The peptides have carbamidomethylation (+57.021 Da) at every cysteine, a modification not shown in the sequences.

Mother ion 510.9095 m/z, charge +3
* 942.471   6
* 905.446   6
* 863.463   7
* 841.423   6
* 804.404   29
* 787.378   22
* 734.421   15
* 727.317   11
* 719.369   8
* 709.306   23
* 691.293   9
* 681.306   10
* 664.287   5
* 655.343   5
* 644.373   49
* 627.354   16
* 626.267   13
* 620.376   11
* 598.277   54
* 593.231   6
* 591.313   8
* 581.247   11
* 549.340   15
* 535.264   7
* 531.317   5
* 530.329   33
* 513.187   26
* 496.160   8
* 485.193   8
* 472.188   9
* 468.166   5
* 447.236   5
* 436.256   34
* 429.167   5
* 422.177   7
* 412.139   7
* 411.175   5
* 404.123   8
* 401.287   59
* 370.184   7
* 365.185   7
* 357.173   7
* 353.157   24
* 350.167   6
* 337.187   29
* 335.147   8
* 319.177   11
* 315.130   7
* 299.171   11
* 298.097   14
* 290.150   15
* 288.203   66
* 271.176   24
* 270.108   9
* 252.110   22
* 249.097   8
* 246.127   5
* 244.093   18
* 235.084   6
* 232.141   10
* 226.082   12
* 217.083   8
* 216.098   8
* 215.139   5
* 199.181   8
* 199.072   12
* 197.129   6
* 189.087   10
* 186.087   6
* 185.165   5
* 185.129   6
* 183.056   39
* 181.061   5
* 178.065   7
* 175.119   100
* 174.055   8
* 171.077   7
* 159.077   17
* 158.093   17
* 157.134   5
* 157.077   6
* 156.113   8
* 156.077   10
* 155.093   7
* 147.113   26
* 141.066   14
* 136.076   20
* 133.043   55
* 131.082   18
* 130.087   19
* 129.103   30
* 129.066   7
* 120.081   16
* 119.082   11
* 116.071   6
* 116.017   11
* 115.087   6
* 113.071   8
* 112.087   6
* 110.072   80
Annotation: y1 at 175.12, y2 at 288.20, y3 at 401.29, y4 at 530.33, y5 at 644.37, y6 at 804.40, y7 at 905.45, b2 at 216.10, b3 at 353.16, b4 at 513.19, b5 at 626.27, b6 at 727.32, y1-NH3 at 158.09, y2-NH3 at 271.18, y6-NH3 at 787.38, b2-NH3 at 199.07, b3-H2O at 335.15, b4-NH3 at 496.16, b6-H2O at 709.31, a4 at 485.19, a5 at 598.28, int(LT-H2O) at 197.13, int(LT) at 215.14, int(NE-H2O) at 226.08, int(NE) at 244.09, int(NH) at 252.11, int(HC) at 298.10, int(CNE) at 404.12, int(NHC) at 412.14, H immonium at 110.07, R-NH3 immonium at 112.09, C(cam) immonium at 133.04
ID: TNHCLTCNEIIR, firm
Theoretical neutral mass: 1529.7079 Da; Precursor error: -0.8 ppm; Intensity explained: 54%; Observed mass: 1529.707 Da; Residues the ladder does not order: T1-N2

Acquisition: Species listed for the study: Spodoptera frugiperda and Trichoplusia ni. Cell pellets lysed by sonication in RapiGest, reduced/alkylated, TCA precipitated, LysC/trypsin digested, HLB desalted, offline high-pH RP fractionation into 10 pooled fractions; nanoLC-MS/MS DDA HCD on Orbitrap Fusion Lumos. The sample: strain: Sf21; material: cells; extract: tryptic peptides, high pH reversed-phase prefractionated; method: MaxQuant Andromeda peak list, HCD FTMS. Proteins were cut into peptides with trypsin. Fragment m/z values are singly charged equivalents where a charge could be assigned, and as recorded otherwise.